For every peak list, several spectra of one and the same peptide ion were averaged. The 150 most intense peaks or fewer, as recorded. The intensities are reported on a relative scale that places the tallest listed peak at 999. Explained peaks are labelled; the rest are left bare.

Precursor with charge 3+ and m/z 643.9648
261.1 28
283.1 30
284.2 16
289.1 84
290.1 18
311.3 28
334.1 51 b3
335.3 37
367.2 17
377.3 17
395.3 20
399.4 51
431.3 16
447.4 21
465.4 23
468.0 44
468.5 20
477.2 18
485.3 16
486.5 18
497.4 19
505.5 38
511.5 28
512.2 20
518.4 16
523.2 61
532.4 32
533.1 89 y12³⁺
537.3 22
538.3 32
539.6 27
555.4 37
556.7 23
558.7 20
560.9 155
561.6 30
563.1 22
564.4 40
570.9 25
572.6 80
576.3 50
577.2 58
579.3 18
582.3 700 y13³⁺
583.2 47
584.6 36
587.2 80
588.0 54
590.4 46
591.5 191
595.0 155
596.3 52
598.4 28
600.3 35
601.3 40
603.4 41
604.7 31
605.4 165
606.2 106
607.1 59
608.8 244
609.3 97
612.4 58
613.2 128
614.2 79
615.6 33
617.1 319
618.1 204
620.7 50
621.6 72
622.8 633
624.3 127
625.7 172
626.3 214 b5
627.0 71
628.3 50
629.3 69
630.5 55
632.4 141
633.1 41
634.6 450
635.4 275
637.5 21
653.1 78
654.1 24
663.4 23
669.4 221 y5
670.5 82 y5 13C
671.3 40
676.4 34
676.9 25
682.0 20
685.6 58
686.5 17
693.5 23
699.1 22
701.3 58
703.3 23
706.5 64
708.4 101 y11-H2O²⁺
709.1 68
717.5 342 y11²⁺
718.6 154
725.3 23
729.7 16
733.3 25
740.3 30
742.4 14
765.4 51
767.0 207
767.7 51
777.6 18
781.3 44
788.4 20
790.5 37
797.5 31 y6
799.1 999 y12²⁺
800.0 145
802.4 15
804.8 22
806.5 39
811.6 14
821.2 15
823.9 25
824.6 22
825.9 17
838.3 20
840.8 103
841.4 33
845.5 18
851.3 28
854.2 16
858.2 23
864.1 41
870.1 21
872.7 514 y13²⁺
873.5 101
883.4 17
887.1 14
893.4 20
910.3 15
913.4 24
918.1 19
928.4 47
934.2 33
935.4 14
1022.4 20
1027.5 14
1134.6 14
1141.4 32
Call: DAFYELQEHKPSYM[+15.9949]R
Estimated confidence: 0.99
PTMs: oxidation on M14 | Formula: C86H124N22O27S | Protein match: Protein transport protein sec31 (sec31, O13637) | Position in protein: 600-614 | Species: Schizosaccharomyces pombe | Residues the ladder does not order: D1-A2, L6-H9, P11-R15

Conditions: In terms of species, the sample is from Schizosaccharomyces pombe. The method of fragmentation was CID. The fragment scans are low resolution (about ±0.5 m/z).